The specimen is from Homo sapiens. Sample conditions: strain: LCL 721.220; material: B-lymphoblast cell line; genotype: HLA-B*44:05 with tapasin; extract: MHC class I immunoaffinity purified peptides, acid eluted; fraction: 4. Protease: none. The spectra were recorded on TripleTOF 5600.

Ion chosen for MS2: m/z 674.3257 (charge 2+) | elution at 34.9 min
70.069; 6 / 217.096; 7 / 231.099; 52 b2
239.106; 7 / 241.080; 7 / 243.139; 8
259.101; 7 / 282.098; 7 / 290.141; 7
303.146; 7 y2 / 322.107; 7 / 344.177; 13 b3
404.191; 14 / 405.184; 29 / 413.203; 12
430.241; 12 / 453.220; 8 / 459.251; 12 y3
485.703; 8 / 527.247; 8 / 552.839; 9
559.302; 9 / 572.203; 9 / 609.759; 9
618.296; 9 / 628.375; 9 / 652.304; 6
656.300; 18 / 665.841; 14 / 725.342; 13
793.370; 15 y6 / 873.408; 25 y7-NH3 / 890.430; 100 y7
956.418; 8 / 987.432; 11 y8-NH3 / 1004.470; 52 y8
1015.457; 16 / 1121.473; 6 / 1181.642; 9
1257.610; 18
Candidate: TEINPGNYRHF (0.99)
Mods: none; Chemical formula: C60H86N18O18; Precursor error: +0.1 ppm; Intensity explained: 48%; Protein's organism: Homo sapiens; Observed mass: 1346.637 Da